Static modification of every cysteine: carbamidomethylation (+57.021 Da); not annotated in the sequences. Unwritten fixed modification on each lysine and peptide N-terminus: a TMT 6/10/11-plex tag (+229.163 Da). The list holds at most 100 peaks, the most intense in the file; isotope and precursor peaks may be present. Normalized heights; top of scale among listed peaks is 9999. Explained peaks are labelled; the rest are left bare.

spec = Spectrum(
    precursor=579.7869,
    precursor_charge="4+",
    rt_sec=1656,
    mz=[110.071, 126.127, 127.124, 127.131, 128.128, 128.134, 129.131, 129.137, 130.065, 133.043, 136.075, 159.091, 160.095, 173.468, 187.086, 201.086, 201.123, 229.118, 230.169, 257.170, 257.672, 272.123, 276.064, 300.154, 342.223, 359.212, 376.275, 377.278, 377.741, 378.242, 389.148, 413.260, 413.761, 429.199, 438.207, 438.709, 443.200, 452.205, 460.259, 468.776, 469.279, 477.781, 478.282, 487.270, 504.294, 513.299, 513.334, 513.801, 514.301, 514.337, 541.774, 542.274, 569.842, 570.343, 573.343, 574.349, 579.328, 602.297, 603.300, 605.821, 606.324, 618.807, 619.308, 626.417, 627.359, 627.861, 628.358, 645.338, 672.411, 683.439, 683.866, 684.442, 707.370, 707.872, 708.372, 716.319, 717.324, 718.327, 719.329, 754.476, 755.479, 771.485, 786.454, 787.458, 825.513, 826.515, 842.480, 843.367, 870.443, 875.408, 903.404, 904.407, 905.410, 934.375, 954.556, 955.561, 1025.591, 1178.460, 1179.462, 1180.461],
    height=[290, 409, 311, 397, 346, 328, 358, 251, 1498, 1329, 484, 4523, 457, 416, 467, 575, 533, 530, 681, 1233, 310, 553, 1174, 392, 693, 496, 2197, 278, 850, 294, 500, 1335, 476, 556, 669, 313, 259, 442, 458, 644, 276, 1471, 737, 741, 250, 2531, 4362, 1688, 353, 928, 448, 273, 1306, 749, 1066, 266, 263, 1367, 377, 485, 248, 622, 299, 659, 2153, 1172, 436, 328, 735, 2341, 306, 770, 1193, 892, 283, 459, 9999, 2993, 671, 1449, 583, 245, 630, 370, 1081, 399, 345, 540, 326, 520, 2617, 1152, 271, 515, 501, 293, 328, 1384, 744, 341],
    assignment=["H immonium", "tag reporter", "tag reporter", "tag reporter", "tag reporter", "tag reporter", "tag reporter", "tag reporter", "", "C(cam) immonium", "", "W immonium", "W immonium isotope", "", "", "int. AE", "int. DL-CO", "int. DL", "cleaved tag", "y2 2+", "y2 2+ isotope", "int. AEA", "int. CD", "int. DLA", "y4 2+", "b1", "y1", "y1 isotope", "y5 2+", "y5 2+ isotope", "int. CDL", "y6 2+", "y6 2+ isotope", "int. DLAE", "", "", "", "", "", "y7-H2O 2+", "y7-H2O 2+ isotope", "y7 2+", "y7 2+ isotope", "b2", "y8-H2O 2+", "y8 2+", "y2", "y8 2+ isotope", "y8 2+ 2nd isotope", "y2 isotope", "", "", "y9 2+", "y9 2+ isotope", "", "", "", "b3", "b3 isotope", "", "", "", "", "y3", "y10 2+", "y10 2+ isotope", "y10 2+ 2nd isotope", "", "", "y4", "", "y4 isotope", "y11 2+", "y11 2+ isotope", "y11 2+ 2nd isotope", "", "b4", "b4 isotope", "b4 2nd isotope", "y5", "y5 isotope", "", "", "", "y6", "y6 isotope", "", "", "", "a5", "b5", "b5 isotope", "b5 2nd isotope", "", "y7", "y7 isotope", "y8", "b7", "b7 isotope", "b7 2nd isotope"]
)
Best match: EQDDWCDLAEAAGIHK
Est. probability: 99%
PTMs: only the fixed ones
Elemental formula: C94[13C]8H156N24[15N]2O33S
Precursor mass error: -3.1 ppm
Backbone bonds with an ion: 15 of 15
From protein: Amidohydrolase-related domain-containing protein (CTHT_0019320, G0S318)
Protein's organism: Chaetomium thermophilum
Residues whose order the peaks leave open: none

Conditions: Biological source: Thermochaetoides thermophila. Recorded for this sample: strain: CGMCC 3.17990; material: mycelium; medium: CCM medium; time: 3 days growth; temperature: 30, 50 and 55 °C mixed in one TMT set; fraction: 7. Peptides were produced with trypsin as the protease. Instrument used: Q Exactive Plus. Fragmentation used: HCD.